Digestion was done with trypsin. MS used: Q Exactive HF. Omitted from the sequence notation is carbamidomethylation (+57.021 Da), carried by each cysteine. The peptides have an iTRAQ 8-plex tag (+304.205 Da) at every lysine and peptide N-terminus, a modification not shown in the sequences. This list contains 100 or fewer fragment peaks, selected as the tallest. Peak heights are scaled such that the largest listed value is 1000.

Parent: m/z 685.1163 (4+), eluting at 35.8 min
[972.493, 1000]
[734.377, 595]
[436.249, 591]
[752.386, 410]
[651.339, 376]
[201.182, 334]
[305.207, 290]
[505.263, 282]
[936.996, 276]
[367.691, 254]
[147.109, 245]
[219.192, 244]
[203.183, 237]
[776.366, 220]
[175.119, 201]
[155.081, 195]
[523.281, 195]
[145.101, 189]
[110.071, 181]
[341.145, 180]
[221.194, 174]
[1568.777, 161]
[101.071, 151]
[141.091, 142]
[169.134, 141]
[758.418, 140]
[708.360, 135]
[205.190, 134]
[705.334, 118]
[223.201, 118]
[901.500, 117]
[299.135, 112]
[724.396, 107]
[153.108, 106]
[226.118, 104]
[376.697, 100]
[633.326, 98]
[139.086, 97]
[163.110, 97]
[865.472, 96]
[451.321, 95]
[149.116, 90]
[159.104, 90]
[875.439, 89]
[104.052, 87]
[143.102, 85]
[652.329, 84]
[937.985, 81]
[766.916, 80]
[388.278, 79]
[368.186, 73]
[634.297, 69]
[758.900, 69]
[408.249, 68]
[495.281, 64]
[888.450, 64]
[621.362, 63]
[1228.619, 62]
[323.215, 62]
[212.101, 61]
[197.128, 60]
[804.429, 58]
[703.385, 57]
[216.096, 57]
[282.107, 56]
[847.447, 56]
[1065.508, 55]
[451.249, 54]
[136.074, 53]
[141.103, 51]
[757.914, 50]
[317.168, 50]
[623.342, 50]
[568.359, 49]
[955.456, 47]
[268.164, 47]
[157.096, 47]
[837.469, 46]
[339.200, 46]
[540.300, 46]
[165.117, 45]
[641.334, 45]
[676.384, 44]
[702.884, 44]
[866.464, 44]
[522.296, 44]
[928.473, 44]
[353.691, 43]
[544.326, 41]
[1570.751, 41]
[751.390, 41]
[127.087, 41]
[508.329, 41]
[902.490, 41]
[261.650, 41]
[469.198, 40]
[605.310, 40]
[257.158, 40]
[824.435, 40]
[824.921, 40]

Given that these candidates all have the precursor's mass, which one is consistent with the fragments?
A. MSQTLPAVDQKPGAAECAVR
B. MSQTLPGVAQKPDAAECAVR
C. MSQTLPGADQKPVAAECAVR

Answer: C
Matched b and y ions by option: 11 for A, 11 for B and 15 for C.

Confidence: confident
Matched peaks: y1 at 175.119 | y4 at 505.263 | y5 at 634.297 | y6 at 705.334 | y7 at 776.366 | y8 at 875.439 | y9 at 972.493 | y11²⁺ at 766.916 | y12²⁺ at 824.435 | y15²⁺ at 936.996 | b1 at 436.249 | b2 at 523.281 | b3 at 651.339 | b4 at 752.386 | b5 at 865.472 | y2-NH3 at 257.158 | y9-NH3 at 955.456 | y11-H2O²⁺ at 757.914 | y11-NH3²⁺ at 758.418 | y15-NH3²⁺ at 928.473 | b3-H2O at 633.326 | b4-H2O at 734.377 | a2 at 495.281 | a3 at 623.342 | a4 at 724.396 | int. PG-CO at 127.087 | int. PG at 155.081 | int. PV-CO at 169.134 | int. PV at 197.128 | int. SQ at 216.096 | int. PGA at 226.118 | int. LPG at 268.164 | int. LPGA at 339.200 | int. PGAD at 341.145 | int. PGADQK at 901.500 | Q immonium at 101.071 | M immonium at 104.052